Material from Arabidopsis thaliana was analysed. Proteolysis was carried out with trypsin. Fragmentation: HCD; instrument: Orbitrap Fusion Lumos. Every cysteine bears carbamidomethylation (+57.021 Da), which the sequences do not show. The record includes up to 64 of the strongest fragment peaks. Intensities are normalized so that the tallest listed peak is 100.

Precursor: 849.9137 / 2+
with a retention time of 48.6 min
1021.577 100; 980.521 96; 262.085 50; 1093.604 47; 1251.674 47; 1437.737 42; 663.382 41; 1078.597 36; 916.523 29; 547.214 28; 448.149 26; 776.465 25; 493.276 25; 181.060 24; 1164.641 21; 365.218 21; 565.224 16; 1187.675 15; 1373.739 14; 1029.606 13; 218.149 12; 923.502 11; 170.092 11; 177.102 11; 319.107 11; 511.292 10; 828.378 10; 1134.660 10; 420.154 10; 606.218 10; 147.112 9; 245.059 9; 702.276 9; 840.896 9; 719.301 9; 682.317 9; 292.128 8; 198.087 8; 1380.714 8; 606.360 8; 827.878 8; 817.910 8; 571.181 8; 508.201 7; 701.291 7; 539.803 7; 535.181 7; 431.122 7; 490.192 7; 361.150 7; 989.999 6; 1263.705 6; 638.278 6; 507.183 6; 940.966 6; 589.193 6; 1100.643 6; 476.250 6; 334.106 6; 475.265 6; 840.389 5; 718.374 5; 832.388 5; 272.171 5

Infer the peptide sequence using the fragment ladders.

Charge 2+ and m/z 849.9137 put the neutral mass of the precursor at 1697.813 Da.

From a start of water plus a proton (19.018), the y ions read from the C-terminal end:
y1 147.112: +128.094 = K
y2 218.149: +71.037 = A
y3 365.218: +147.069 = F
y4 493.276: +128.058 = Q
y5 606.360: +113.084 = L/I
y6 663.382: +57.022 = G
y7 776.465: +113.083 = L/I
y8 923.502: +147.037 = M(+15.99)
y9 980.521: +57.019 = G
y10 1093.604: +113.083 = L/I
y11 1164.641: +71.037 = A
y12 1251.674: +87.033 = S
y13 1380.714: +129.040 = E
y14 1437.737: +57.023 = G
Last y -> MH+ (whole peptide): 261.08 = perhaps C(+57.02) + T, or M(+15.99) + N (order unknown)

For the b series, read from the N-terminus and start from a proton (1.007):
b2 262.085: +261.078 = perhaps C(+57.02) + T, or M(+15.99) + N (order unknown)
b3 319.107: +57.022 = G
b4 448.149: +129.042 = E
b5 535.181: +87.032 = S
b6 606.218: +71.037 = A
b7 719.301: +113.083 = L/I

So far the sequence reads [261.078]GESALGM[Oxidation]LGLQFAK, with masses in place of the unread parts. L is written for L/I.

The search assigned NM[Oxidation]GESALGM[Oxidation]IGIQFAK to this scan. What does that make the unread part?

NM[Oxidation] accounts for the 261.078 gap (calc. 261.078).
Whole peptide: calculated 1697.812 Da, measured 1697.813.

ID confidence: 0.99
Ion assignments:
y9	980.521
b2	262.085
y10	1093.604
y12	1251.674
y14	1437.737
y6	663.382
y9-CH4SO	916.523
b4	448.149
y7	776.465
y4	493.276
y11	1164.641
y3	365.218
y12-CH4SO	1187.675
y14-CH4SO	1373.739
y10-CH4SO	1029.606
y2	218.149
y8	923.502
b3	319.107
a4	420.154
b6	606.218
y1	147.112
b2-NH3	245.059
b7-NH3	702.276
b7	719.301
b2-CH4SO	198.087
y13	1380.714
y5	606.360
p-CH4SO^2+	817.910
b7-H2O	701.291
b5	535.181
b4-NH3	431.122
a5	507.183
b6-NH3	589.193
y11-CH4SO	1100.643
y4-NH3	476.250
internal M[Oxidation]GE	334.106
y4-H2O	475.265